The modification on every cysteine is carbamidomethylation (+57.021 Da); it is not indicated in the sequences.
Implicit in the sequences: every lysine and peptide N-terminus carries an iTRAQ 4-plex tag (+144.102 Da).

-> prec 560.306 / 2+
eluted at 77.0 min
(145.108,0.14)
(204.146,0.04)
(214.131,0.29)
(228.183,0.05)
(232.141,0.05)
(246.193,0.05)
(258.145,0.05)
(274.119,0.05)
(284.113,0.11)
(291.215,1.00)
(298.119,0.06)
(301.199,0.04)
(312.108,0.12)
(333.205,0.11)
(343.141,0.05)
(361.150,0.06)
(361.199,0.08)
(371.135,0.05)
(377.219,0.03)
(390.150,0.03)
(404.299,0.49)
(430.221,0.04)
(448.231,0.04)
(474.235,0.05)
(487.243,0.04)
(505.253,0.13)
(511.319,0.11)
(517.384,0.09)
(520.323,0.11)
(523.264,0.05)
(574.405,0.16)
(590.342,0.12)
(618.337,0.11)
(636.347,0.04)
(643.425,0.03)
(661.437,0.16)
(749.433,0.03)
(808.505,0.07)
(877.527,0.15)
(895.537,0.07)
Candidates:
1. S(ph)FSGLIK (99%)
Modified residues: phosphorylation on S1
Theoretical neutral mass: 1118.5980 Da
Intensity explained: 63%
Backbone bonds with an ion: 6 of 6
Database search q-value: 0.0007
From protein: Rho GTPase-activating protein 19 (ARHGAP19, Q14CB8)
Measured neutral mass: 1118.597 Da
Order not shown by the fragments: none
Matched peaks:
291.22 → y1
404.30 → y2
517.38 → y3
574.41 → y4
661.44 → y5
808.51 → y6
312.11 → b1
643.43 → y5-H2O
361.20 → b2-H3PO4
448.23 → b3-H3PO4
505.25 → b4-H3PO4
618.34 → b5-H3PO4
284.11 → a1
511.32 → parent-H3PO4(2+)
258.15 → internal SGL
145.11 → intact tag

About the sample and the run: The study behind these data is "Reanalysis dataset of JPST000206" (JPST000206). The sample was taken from Homo sapiens. The sample: strain: HCT116; material: cells; extract: IMAC phosphopeptide enrichment; itraq mix: metastatic clone (116, 117) and non-metastatic parent clone (114, 115). Proteolysis: trypsin. Instrument: LTQ Orbitrap Velos.